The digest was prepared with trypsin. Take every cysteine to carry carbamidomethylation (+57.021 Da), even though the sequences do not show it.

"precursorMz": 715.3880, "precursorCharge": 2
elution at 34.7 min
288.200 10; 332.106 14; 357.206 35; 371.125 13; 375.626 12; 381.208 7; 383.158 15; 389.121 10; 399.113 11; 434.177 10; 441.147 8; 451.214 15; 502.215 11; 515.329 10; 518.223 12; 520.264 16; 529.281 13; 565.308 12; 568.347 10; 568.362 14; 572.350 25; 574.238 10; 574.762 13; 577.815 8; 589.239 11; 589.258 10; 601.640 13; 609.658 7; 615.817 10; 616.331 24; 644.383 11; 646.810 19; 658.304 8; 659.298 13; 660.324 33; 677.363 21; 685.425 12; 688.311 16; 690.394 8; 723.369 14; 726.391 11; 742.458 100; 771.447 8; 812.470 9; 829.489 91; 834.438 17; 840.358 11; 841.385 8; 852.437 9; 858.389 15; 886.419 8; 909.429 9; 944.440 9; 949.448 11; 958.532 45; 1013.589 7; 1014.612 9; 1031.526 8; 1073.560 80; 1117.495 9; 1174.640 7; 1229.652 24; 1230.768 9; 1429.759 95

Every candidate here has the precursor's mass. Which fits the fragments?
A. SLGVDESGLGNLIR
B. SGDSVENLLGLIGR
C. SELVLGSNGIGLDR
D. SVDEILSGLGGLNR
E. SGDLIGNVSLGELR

A = SLGVDESGLGNLIR. The counts of b and y ions that match are 10 for A, 1 for B, 0 for C, 0 for D and 1 for E.

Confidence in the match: almost certain, 99%
What each peak is:
  288.200 y2+
  332.106 DES internal
  515.329 y4+
  572.350 y5+
  577.815 y11-H2O++
  660.324 a7+
  685.425 y6+
  688.311 b7+
  742.458 y7+
  812.470 y8-NH3+
  829.489 y8+
  958.532 y9+
  1073.560 y10+
  1229.652 y12+
  1429.759 precursor+